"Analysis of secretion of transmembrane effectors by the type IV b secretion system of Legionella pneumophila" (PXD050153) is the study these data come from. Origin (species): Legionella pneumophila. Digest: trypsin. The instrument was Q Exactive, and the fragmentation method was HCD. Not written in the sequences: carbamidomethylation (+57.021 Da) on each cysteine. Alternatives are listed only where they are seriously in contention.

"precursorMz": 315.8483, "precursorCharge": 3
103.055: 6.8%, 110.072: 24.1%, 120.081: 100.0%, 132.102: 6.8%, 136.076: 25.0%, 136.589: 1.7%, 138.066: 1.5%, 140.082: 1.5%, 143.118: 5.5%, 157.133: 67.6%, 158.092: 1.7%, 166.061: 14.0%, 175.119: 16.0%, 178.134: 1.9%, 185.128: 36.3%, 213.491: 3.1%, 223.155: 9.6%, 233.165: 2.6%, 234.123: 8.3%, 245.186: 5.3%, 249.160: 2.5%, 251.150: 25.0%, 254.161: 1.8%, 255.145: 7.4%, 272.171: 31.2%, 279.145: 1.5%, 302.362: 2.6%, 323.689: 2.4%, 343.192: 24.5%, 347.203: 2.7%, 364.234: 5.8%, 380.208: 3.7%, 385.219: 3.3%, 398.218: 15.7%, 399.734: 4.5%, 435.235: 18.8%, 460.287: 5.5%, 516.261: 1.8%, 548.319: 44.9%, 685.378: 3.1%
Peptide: FIHLYPR (very strong, 99%)
Calculated monoisotopic mass: 944.5232 Da
Share of listed intensity explained: 67%
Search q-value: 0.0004
Fragment ions: imm F (120.081), y4 (548.319), y2 (272.171), IH internal (251.150), imm Y (136.076), y5(2+) (343.192), imm H (110.072), y3 (435.235), y1 (175.119), b3 (398.218), IH-CO internal (223.155), y2-NH3 (255.145), IHL internal (364.234), y6(2+) (399.734), b3-H2O (380.208), y5 (685.378), a2 (233.165), y2-H2O (254.161), y2(2+) (136.589), y1-NH3 (158.092)